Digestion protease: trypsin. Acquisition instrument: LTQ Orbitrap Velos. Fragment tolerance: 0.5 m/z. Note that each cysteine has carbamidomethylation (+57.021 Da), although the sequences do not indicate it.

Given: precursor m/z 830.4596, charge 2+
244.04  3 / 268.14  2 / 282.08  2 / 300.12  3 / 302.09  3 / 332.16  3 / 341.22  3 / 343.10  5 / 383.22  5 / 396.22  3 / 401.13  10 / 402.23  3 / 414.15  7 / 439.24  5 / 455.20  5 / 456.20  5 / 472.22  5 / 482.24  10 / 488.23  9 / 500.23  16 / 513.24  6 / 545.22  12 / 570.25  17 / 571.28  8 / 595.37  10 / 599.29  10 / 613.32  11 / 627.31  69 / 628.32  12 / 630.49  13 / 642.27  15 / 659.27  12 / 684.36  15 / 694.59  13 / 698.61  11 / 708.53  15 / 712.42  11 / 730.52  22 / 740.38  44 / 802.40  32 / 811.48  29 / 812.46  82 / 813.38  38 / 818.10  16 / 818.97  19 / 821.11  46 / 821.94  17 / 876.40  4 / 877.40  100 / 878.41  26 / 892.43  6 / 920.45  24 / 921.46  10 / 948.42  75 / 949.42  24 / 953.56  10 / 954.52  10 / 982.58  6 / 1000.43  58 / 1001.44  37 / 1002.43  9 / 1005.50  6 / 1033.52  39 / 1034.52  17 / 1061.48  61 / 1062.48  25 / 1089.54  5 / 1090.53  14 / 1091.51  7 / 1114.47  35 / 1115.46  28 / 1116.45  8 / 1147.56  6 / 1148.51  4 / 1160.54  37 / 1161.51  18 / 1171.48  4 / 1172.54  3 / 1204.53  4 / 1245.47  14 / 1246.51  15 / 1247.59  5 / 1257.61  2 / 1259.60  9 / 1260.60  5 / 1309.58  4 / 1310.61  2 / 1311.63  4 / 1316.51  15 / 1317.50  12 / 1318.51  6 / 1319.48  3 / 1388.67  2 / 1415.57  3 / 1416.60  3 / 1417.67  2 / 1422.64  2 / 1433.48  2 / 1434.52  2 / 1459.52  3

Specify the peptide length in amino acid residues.
Number of residues: 17.

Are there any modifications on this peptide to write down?
Yes, it bears a heavy SILAC label on R17.

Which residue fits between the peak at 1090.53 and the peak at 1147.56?
The two peaks differ by 57.03; this matches glycine (G), residue mass 57.02.

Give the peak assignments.
244.04: a3, 268.14: y2, 383.22: b4-H2O, 401.13: b4, 402.23: b4 13C, 456.20: y4, 472.22: a5, 482.24: b5-H2O, 500.23: b5, 513.24: y5, 570.25: y6, 599.29: b6, 627.31: y7, 628.32: y7 13C, 630.49: y13++, 684.36: a7, 712.42: b7, 730.52: y15++, 740.38: y8, 821.11: prec-H2O++, 877.40: y9, 878.41: y9 13C, 892.43: a9, 920.45: b9, 921.46: b9 13C, 948.42: y10, 949.42: y10 13C, 1005.50: a10, 1033.52: b10, 1034.52: b10 13C, 1061.48: y11, 1062.48: y11 13C, 1090.53: b11, 1091.51: b11 13C, 1147.56: b12, 1148.51: b12 13C, 1160.54: y12, 1161.51: y12 13C, 1204.53: b13, 1259.60: y13, 1260.60: y13 13C, 1388.67: y14

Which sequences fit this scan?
{"VTAEVVLAHLGGGSTSR[Label:13C(6)]": "confident"}